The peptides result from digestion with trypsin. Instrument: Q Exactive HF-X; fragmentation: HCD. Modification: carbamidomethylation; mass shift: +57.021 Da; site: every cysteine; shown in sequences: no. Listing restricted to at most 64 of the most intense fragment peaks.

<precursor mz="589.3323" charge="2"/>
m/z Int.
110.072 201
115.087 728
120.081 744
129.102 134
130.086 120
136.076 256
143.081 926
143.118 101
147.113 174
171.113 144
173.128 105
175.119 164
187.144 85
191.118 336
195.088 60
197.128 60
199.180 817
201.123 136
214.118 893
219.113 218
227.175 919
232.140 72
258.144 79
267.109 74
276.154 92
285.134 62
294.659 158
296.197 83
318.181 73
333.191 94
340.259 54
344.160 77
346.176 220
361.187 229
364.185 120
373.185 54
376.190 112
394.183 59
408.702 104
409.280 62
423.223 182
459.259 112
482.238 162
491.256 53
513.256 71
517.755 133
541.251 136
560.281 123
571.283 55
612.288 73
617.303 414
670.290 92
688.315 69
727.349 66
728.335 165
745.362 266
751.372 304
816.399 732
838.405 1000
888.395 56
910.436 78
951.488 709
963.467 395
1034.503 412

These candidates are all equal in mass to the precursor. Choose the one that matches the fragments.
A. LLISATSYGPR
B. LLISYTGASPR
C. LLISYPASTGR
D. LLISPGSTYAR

C - LLISYPASTGR. How many b and y ions match? 7 for A, 8 for B, 11 for C and 7 for D.

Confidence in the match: 99%
Fragment ions: 175.119 y1; 232.140 y2; 333.191 y3; 491.256 y5; 294.659 y6^2; 751.372 y7; 376.190 y7^2; 838.405 y8; 951.488 y9; 227.175 b2; 340.259 b3; 571.283 y6-17; 409.280 b4-18; 199.180 a2; 346.176 int(ISY-18); 364.185 int(ISY); 136.076 imm(Y)